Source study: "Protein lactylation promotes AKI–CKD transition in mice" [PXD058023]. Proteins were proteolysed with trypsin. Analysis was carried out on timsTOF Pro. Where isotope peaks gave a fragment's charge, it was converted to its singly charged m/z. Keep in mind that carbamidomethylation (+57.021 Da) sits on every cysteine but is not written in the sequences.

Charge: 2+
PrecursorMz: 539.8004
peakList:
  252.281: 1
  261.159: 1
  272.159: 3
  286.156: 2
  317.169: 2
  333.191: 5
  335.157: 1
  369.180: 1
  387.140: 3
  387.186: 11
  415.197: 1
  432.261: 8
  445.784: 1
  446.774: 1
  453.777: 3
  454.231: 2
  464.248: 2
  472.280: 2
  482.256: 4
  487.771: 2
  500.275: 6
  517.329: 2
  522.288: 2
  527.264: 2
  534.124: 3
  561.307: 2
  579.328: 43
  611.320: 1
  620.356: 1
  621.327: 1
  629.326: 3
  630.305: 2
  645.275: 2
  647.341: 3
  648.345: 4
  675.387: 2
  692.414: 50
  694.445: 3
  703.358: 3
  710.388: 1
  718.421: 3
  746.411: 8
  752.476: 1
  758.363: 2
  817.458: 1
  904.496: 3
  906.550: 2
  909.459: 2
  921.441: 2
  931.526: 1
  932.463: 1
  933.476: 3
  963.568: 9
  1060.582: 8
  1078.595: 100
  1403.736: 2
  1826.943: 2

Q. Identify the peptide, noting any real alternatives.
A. DGK[hydroxyisobutyryl]IFVWK
Est. probability: 90%

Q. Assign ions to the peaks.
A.
mz,ion
1078.595,parent
692.414,y5
579.328,y4
387.186,b3
963.568,y7
746.411,b6
432.261,y3
500.275,b4
333.191,y2
482.256,b4-H2O
647.341,b5
453.777,y6^2
629.326,b5-H2O
272.159,int(GK[hydroxyisobutyryl])
286.156,int(VW)
472.280,a4
675.387,y5-NH3
906.550,y6
369.180,b3-H2O
261.159,int(IF)